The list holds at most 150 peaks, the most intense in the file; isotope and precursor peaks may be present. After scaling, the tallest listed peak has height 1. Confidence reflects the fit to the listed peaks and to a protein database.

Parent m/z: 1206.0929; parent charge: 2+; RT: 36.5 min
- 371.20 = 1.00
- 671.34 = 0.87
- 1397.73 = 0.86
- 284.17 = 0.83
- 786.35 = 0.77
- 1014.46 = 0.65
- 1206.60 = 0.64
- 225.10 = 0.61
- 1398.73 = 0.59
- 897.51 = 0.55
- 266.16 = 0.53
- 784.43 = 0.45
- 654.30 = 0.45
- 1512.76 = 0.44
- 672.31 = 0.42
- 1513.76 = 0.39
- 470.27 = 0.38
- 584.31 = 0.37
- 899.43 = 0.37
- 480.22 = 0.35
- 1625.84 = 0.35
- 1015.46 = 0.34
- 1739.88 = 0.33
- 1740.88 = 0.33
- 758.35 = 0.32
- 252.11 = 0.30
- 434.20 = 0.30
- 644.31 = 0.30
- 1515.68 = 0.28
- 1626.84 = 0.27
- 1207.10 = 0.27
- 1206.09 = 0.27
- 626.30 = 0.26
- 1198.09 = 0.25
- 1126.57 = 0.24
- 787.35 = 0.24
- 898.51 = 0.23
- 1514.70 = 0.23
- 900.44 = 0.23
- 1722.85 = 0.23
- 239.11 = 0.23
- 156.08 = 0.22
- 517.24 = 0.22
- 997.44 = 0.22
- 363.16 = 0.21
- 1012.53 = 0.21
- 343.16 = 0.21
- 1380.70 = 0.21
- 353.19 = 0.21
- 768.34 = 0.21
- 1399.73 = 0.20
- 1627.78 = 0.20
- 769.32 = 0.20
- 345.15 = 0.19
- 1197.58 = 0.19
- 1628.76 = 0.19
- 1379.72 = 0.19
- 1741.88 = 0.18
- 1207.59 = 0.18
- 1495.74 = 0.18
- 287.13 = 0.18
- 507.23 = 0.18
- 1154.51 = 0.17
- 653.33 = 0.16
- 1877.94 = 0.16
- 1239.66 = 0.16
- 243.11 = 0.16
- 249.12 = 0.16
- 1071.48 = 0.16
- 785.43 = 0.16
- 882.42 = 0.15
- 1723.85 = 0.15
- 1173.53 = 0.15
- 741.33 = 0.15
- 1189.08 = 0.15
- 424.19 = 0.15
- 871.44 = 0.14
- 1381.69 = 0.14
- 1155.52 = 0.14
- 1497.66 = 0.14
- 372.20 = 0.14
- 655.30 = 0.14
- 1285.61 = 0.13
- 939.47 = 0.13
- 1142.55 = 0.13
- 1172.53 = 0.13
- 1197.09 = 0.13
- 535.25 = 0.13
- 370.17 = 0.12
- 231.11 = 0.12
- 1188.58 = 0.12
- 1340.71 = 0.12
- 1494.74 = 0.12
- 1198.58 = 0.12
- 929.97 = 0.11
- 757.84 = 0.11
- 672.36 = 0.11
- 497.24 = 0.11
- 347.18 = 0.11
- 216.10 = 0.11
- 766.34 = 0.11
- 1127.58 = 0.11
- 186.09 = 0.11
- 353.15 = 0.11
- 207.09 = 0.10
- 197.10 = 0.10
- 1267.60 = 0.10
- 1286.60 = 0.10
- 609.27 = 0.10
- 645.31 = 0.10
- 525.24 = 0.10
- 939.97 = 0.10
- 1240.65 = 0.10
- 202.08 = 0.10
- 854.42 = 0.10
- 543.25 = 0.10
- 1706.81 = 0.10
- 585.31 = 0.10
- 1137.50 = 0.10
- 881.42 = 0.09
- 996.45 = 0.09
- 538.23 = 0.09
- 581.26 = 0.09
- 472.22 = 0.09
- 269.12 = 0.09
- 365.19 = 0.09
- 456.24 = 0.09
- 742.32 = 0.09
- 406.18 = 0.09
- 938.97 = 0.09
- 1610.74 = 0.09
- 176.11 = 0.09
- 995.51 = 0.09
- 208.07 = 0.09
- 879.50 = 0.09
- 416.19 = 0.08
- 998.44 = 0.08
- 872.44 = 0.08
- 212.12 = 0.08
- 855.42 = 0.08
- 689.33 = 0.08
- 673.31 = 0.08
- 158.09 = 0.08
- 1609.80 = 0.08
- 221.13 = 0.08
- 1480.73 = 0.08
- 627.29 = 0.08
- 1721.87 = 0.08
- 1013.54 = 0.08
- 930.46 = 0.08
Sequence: FTNATHNLDGTLNDLLSNVSHK
Confidence: 99%
Other possibilities: -
Modified residues: none | Chemical formula: C103H163N31O36 | Calculated monoisotopic mass: 2410.1877 Da | Error: -6.8 ppm | Explained intensity: 83% | Organism: Flavobacterium johnsoniae | Measured neutral mass: 2410.171 Da | Order not shown by the fragments: F1-T2, H21-K22
Assigned peaks: 284.17 is y2, 371.20 is y3, 470.27 is y4, 584.31 is y5, 671.34 is y6, 784.43 is y7, 897.51 is y8, 1012.53 is y9, 1126.57 is y10, 1239.66 is y11, 1340.71 is y12, 1397.73 is y13, 1512.76 is y14, 1625.84 is y15, 1739.88 is y16, 938.97 is y17 2+, 249.12 is b2, 363.16 is b3, 434.20 is b4, 535.25 is b5, 672.31 is b6, 786.35 is b7, 899.43 is b8, 1014.46 is b9, 1071.48 is b10, 1172.53 is b11, 1285.61 is b12, 757.84 is b14 2+, 1627.78 is b15, 266.16 is y2-H2O, 353.19 is y3-H2O, 653.33 is y6-H2O, 879.50 is y8-H2O, 995.51 is y9-NH3, 1379.72 is y13-H2O, 1380.70 is y13-NH3, 1494.74 is y14-H2O, 1495.74 is y14-NH3, 1721.87 is y16-H2O, 929.97 is y17-H2O 2+, 231.11 is b2-H2O, 345.15 is b3-H2O, 416.19 is b4-H2O, 517.24 is b5-H2O, 654.30 is b6-H2O, 768.34 is b7-H2O, 769.32 is b7-NH3, 881.42 is b8-H2O, 996.45 is b9-H2O, 997.44 is b9-NH3, 1154.51 is b11-H2O, 1267.60 is b12-H2O, 1497.66 is b14-NH3, 1610.74 is b15-NH3, 221.13 is a2, 644.31 is a6, 758.35 is a7, 871.44 is a8, 1197.09 is precursor-H2O 2+, 1206.09 is precursor 2+, 158.09 is int(NA-CO), 186.09 is int(NA), 197.10 is int(SH-CO), 202.08 is int(SN), 207.09 is int(SH-H2O), 216.10 is int(TN), 225.10 is int(SH), 239.11 is int(TH), 252.11 is int(HN), 269.12 is int(TNA-H2O), 287.13 is int(TNA), 343.16 is int(NLD), 353.15 is int(THN), 365.19 is int(HNL), 424.19 is int(NATH), 456.24 is int(LNDL), 480.22 is int(HNLD), 372.20 is y3 M+1, 585.31 is y5 M+1, 645.31 is a6 M+1, 655.30 is b6-H2O M+1, 673.31 is b6 M+1, 785.43 is y7 M+1, 787.35 is b7 M+1, 872.44 is a8 M+1, 898.51 is y8 M+1, 900.44 is b8 M+1, 930.46 is y17-H2O 2+ M+1, 939.47 is y17 2+ M+1, 939.97 is y17 2+ M+2, 998.44 is b9-NH3 M+1, 1013.54 is y9 M+1, 1015.46 is b9 M+1, 1127.58 is y10 M+1, 1155.52 is b11-H2O M+1, 1173.53 is b11 M+1, 1197.58 is precursor-H2O 2+ M+1, 1198.09 is precursor-H2O 2+ M+2, 1198.58 is precursor-H2O 2+ M+3, 1206.60 is precursor 2+ M+1, 1207.10 is precursor 2+ M+2, 1207.59 is precursor 2+ M+3, 1286.60 is b12 M+1, 1398.73 is y13 M+1, 1399.73 is y13 M+2, 1513.76 is y14 M+1, 1626.84 is y15 M+1, 1740.88 is y16 M+1, 1741.88 is y16 M+2

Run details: Organism of origin: Flavobacterium johnsoniae UW101. Sample conditions: strain: UW101; material: soluble fraction; extract: SDS-PAGE gel bands, trypsin digest. The protease used was trypsin. Measurements were performed with Orbitrap Fusion Lumos as the instrument.